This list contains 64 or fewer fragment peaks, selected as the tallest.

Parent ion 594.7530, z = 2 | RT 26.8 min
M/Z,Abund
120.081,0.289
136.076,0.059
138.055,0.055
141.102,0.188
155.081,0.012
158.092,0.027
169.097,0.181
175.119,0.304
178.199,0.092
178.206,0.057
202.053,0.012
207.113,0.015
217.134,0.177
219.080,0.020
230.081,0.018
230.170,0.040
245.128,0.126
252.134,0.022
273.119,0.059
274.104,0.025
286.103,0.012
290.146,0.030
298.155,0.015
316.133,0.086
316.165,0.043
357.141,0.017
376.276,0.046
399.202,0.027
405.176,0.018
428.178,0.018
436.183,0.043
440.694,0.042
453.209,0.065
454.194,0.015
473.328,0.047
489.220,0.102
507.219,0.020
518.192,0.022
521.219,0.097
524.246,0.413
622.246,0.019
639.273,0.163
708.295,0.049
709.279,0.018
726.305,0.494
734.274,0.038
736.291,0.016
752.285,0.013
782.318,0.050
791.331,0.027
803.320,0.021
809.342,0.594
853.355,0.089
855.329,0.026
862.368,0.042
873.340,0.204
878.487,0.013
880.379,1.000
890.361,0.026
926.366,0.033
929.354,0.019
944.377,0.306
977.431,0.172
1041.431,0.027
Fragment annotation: y1 +R = 175.119, y2 +D = 290.146, y3 +Y = 453.209, y4 +A = 524.246, y5 +D = 639.273, y6 +S = 726.305, y7 +M(ox) = 873.340, y8 +A = 944.377, y9 +P = 1041.431, y9^2+ = 521.219, b2 +FP = 245.128, b3 +A = 316.165, b7 = 736.291, y1-17 = 158.092, y2-17 = 273.119, y3-17 = 436.183, y4-17 = 507.219, y5-17 = 622.246, y6-18 = 708.295, y6-17 = 709.279, y7-64 = 809.342, y7-18 = 855.329, y8-64 = 880.379, y8-18 = 926.366, y9-64 = 977.431, y9-64^2+ = 489.220, b3-18 = 298.155, b4-64 = 399.202, a2 = 217.134, int. PA-28 = 141.102, int. PA = 169.097, int. AM(ox) = 219.080, int. SDA = 274.104, int. PAM(ox) = 316.133, int. PAM(ox)SD = 518.192, imm F = 120.081, imm Y = 136.076
Best match: FPAM(ox)SDAYDR
Chance of being right: 99%
Mods: oxidation on M4
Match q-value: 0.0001
Precursor neutral mass: 1187.491 Da

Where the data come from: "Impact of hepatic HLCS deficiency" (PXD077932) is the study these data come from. Sample organism: Mus musculus. Protease used: trypsin. Acquired on Orbitrap Fusion Lumos with HCD.